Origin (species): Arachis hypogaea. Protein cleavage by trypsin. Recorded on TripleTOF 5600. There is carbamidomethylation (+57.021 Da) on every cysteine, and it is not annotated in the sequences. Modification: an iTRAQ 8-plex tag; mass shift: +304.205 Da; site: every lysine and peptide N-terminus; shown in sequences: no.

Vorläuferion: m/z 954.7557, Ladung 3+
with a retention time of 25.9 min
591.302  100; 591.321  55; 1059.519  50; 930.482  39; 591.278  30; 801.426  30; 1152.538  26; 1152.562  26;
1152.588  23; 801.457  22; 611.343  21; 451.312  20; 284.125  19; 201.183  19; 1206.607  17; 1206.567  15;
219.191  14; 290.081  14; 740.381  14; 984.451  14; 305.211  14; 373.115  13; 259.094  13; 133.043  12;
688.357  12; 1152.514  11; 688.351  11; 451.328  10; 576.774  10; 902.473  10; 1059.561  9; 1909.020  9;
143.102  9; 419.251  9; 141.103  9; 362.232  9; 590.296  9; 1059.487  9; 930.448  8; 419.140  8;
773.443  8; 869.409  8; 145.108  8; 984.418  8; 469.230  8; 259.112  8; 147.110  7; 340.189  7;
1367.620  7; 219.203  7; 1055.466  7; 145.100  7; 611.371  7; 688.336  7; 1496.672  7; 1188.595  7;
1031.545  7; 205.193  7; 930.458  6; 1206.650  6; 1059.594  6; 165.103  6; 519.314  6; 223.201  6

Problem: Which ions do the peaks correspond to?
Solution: 451.312 [y1 +K], 611.343 [y2 +C], 740.381 [y3 +E], 869.409 [y4 +E], 984.451 [y5 +D], 1055.466 [y6 +A], 1152.562 [y7 +P], 576.774 [y7 2+], 1367.620 [y9 +TN], 1496.672 [y10 +E], 362.232 [b1 +G], 419.251 [b2 +G], 591.302 [b4 +GD], 688.357 [b5 +P], 801.426 [b6 +L], 930.482 [b7 +E], 1059.519 [b8 +E], 1206.607 [b9 +F], 1188.595 [b9-H2O], 773.443 [a6], 902.473 [a7], 259.094 [EE internal], 284.125 [PAD internal], 290.081 [CE internal], 340.189 [PLE internal], 469.230 [PLEE internal], 133.043 [imm C(cam)], 305.211 [intact tag]

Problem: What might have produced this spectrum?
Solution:
1. GGGDPLEEFCETNPADEECK (0.99)

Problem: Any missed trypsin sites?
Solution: There are none.

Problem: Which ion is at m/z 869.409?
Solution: m/z 869.409 is due to y4, that is, the last 4 residues (EECK), charge 1+.